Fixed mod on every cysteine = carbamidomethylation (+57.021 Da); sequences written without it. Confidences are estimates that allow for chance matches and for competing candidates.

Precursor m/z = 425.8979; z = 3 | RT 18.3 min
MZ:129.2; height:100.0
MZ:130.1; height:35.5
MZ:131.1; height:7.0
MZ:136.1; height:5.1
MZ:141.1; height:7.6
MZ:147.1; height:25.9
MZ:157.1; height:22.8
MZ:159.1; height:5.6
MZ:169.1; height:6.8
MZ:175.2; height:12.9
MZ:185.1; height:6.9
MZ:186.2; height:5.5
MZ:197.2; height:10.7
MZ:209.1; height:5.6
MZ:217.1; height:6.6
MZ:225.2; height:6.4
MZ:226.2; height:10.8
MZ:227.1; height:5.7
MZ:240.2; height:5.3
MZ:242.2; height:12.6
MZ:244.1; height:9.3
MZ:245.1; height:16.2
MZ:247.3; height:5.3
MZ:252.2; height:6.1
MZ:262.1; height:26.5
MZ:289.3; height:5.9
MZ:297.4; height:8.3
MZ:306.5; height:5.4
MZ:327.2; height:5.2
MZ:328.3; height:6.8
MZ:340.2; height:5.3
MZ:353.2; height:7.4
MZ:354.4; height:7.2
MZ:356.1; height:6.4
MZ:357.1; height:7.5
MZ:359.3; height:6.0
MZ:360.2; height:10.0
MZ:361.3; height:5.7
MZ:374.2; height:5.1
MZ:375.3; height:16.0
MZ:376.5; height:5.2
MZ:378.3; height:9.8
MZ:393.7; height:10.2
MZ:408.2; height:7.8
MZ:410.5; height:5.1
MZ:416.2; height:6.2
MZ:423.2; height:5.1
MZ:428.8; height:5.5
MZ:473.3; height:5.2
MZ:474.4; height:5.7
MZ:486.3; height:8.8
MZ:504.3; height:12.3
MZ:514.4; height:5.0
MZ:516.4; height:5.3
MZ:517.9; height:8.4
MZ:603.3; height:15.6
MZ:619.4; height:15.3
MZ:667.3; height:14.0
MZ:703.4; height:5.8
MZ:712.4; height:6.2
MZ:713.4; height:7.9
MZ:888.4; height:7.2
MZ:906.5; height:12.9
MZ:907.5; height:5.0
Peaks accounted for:
147.1	y1
262.1	y2
375.3	y3
504.3	y4
619.4	y5
906.5	y8
517.9	y9++
242.2	b2
129.2	y1-H2O
245.1	y2-NH3
486.3	y4-H2O
888.4	y8-H2O
376.5	y3 iso1
907.5	y8 iso1
Possible identities:
1) KLKGTEDELDK	0.98
Elemental formula: C54H94N14O21 | Calculated mass: 1274.6718 Da | Error: +0.1 ppm | Bonds covered: 7 of 10 | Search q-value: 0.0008 | Neutral mass: 1274.672 Da | Stretches of unproven order: K1-L2, G4-E6

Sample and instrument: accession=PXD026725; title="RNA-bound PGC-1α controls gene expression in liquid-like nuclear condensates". Sample origin: Mus musculus. C2C12 myotube nuclear extracts incubated with His-tagged PGC-1α CTD (or no bait), RNase A or RNasin pretreatment; His pull-down, TCA precipitation, trypsin digest, C18 cleanup; nanoLC-MS/MS DDA on Orbitrap Fusion Lumos; Progenesis export. The protein sample was treated with trypsin for digestion. Fragment masses are of low resolution, good to about 0.5 m/z.